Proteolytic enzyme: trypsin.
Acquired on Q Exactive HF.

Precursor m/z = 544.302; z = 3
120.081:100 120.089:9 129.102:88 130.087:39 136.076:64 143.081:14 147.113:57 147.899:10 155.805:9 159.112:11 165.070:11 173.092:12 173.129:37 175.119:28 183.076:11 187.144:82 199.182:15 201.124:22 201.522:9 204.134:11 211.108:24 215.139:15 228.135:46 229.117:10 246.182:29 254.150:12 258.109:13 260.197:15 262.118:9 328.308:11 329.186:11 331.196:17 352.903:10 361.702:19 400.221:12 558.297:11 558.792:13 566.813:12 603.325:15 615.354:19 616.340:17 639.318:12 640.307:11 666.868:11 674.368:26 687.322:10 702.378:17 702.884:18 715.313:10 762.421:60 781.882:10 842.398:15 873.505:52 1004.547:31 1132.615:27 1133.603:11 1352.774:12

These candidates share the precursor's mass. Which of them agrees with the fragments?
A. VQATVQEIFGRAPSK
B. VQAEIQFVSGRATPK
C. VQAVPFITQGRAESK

The answer is A. Compare the matched b and y ions: 12 for A, 4 for B and 4 for C.

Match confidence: almost certain, 99%
Peak annotations: 120.081: immonium F, 129.102: y(1)-18, 130.087: y(1)-17, 147.113: y(1), 211.108: b(2)-17, 228.135: b(2), 331.196: y(3), 400.221: b(4), 558.297: y(10)-17^2+, 566.813: y(10)^2+, 615.354: y(6), 616.340: y(11)^2+, 666.868: y(12)^2+, 702.378: y(13)^2+, 702.884: y(13)^2+ M+1, 762.421: y(7), 1004.547: y(9), 1132.615: y(10)